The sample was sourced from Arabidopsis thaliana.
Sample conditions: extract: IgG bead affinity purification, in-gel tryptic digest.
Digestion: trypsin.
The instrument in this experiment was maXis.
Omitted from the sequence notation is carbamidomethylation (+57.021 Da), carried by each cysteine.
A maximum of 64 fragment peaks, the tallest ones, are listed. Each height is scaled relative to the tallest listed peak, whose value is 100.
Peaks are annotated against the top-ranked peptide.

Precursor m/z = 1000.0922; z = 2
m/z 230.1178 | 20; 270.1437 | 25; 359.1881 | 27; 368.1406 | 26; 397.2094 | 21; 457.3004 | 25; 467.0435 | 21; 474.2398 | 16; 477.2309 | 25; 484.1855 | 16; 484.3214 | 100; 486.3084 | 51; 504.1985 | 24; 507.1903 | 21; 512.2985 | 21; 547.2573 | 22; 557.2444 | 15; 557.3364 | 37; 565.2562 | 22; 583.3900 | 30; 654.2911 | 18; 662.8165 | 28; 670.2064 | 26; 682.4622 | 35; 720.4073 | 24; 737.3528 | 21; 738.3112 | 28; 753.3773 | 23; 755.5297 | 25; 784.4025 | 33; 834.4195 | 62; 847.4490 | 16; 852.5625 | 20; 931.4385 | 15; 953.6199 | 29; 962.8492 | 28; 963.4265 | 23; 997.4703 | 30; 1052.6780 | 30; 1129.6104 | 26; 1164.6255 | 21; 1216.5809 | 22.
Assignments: 484.3214 (y4); 834.4195 (b8); 682.4622 (y6); 1052.6780 (y10); 583.3900 (y5); 1129.6104 (b11-H2O); 852.5625 (y8)
Likeliest peptide: VASGLFCVLVTLGVVPVIR 90%
Molecular formula: C93H159N23O23S; Monoisotopic mass: 1998.1700 Da; Share of listed intensity explained: 27%; Cleavages seen: 6 of 18; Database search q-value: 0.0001; Residues the ladder does not order: V1-V8, V10-T11, L12-G13, P16-R19